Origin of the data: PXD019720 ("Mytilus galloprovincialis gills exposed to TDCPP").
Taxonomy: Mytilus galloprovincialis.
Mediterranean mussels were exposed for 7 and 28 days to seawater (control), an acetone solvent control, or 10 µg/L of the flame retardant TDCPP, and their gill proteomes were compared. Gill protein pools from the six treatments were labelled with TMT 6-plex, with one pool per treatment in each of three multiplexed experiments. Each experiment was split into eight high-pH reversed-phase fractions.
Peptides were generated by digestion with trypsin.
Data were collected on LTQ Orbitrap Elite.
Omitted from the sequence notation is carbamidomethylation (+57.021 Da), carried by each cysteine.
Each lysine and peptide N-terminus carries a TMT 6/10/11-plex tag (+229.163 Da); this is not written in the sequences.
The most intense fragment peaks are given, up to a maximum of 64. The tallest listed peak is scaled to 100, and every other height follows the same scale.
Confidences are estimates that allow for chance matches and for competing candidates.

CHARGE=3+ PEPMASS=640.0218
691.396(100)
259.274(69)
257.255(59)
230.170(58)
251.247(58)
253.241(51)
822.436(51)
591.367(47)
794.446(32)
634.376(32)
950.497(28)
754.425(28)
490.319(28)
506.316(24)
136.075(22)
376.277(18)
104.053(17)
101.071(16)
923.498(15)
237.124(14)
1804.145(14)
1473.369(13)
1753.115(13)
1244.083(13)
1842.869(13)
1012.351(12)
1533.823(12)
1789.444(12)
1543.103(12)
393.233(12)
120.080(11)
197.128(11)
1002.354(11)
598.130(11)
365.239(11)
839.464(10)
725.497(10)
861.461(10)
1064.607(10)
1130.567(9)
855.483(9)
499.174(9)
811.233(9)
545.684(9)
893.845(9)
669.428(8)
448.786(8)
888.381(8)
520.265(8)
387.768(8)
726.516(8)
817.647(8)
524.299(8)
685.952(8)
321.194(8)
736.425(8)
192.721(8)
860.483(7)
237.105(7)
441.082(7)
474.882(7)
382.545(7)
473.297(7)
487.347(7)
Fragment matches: 376.277 [y1 +K] | 490.319 [y2 +N] | 591.367 [y3 +T] | 754.425 [y4 +Y] | 855.483 [y5 +T] | 393.233 [b1 +Y] | 506.316 [b2 +L] | 634.376 [b3 +Q] | 691.396 [b4 +G] | 822.436 [b5 +M] | 950.497 [b6 +Q] | 473.297 [y2-NH3] | 736.425 [y4-H2O] | 365.239 [a1] | 794.446 [a5] | 101.071 [Q immonium] | 104.053 [M immonium] | 136.075 [Y immonium] | 230.170 [intact tag]
Call: YLQGMQLTYTNK (high)
Monoisotopic mass: 1917.0436 Da
Bond coverage: 11 of 11
Species: Mytilus galloprovincialis